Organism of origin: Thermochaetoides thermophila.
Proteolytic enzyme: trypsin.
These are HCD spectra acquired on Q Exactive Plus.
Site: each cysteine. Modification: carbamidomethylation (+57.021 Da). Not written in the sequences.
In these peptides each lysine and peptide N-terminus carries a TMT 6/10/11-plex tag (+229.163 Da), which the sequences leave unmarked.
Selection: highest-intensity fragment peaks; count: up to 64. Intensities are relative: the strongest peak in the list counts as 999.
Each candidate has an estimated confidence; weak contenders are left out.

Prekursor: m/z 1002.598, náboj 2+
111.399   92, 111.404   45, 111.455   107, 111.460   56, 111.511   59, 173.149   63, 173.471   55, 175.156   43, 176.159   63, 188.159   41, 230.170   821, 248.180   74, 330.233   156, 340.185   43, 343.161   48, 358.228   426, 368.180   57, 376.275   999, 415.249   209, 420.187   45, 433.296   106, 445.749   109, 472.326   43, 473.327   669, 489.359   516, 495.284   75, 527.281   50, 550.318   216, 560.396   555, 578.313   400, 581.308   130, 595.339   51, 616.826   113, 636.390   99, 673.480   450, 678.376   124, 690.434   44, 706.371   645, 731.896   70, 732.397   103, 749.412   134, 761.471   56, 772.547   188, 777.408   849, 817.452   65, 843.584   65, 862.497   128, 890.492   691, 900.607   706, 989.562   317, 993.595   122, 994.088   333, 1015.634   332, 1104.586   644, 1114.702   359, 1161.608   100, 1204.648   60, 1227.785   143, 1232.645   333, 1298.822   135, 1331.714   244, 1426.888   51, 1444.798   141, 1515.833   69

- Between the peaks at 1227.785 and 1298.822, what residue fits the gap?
  The gap is 71.037, which matches alanine (A), residue mass 71.037.

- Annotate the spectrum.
  376.275 (y1), 777.408 (b5), 230.170 (tag ion), 900.607 (y7), 890.492 (b6), 706.371 (b4), 1104.586 (b8), 560.396 (y3), 489.359 (y2), 673.480 (y4), 358.228 (b1), 578.313 (b3), 1114.702 (y9), 994.088 (parent-NH3^2), 1232.645 (b10), 1015.634 (y8), 989.562 (b7), 1331.714 (b11), 550.318 (a3), 415.249 (b2), 772.547 (y5), 330.233 (a1), 1227.785 (y10), 1444.798 (b12), 1298.822 (y11), 749.412 (a5), 862.497 (a6), 678.376 (a4), 993.595 (parent-H2O^2), 1161.608 (b9), 1515.833 (b13), 843.584 (y6), 1204.648 (a10), 1426.888 (y12), 343.161 (int. VDGA), 420.187 (int. GYQA)

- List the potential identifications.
  QGYQAIVDGAVLAIK [almost certain]

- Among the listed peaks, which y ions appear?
  y1, y2, y3, y4, y5, y6, y7, y8, y9, y10, y11 and y12.

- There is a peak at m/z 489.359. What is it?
  m/z 489.359 represents y2, namely the last 2 residues (IK), charge 1+.

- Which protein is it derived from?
  Neutral ceramidase (CTHT_0041230, G0SA72, Chaetomium thermophilum), residues 180 to 194.